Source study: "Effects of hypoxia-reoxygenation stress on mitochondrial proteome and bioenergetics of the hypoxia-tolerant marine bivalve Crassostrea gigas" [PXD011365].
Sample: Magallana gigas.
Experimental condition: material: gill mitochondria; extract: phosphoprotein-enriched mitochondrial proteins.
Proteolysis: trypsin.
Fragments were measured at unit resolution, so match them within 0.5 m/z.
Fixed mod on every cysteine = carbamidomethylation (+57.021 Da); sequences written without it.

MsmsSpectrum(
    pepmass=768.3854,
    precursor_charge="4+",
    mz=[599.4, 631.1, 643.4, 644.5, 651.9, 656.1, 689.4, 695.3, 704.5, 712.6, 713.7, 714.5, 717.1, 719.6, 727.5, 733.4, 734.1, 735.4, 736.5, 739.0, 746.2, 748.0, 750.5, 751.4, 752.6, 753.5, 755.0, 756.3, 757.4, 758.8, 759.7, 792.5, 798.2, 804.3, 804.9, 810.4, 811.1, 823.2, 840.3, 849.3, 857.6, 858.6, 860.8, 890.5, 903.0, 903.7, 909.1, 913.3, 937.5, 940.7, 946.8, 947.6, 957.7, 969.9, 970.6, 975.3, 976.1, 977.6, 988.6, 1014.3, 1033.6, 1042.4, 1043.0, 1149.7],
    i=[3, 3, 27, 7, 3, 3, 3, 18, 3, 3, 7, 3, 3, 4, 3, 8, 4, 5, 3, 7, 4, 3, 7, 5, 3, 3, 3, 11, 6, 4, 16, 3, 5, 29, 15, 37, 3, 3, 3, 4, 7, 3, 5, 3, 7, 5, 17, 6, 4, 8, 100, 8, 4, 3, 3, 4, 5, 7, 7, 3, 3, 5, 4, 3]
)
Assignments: 643.4 (y6), 644.5 (y6 isotope), 695.3 (b18+++), 756.3 (y7), 757.4 (y7 isotope), 810.4 (b21+++), 909.1 (b24+++), 946.8 (b25+++), 988.6 (y9)
Best candidate: ENRPYTISHVIDPSSEQEMTLPQAISK (99%)
Mods: none | Chemical formula: C132H212N36O46S | Calculated mass: 3069.5077 Da | Backbone bonds with an ion: 5 of 26 | Neutral mass: 3069.512 Da